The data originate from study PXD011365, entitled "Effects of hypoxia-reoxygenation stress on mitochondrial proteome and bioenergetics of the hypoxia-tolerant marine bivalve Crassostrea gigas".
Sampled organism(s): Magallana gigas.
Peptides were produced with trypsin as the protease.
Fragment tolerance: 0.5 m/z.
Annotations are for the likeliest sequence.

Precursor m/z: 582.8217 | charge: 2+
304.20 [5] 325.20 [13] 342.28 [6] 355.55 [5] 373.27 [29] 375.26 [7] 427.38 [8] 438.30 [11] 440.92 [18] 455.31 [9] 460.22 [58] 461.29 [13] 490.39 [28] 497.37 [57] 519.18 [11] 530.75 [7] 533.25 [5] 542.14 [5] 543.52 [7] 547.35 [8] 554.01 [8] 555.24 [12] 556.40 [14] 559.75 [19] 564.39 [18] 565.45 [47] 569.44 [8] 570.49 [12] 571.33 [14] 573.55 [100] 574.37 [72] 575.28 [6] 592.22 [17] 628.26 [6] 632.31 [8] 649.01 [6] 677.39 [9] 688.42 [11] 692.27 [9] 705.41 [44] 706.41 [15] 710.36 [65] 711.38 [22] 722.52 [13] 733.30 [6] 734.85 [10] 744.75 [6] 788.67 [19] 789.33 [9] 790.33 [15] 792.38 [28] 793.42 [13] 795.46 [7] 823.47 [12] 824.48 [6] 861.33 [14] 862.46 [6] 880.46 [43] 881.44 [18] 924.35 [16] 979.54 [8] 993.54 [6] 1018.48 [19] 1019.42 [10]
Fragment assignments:
  325.20 b4-NH3
  342.28 b4
  373.27 y3
  438.30 b5-NH3
  440.92 y8^2
  455.31 b5
  460.22 y4
  461.29 y4 13C
  497.37 y9^2
  573.55 p-H2O^2
  592.22 b6
  677.39 a7
  688.42 b7-NH3
  705.41 b7
  706.41 b7 13C
  710.36 y6
  711.38 y6 13C
  792.38 b8
  793.42 b8 13C
  823.47 y7
  824.48 y7 13C
  880.46 y8
  881.44 y8 13C
  993.54 y9
  1018.48 b10
  1019.42 b10 13C
Proposed sequence: GNLGIHISPEK [0.99]
Mods: none; Elemental formula: C51H85N15O16; Theoretical neutral mass: 1163.6299 Da; Neutral mass: 1163.629 Da; Residues whose order the peaks leave open: G1-N2, P9-E10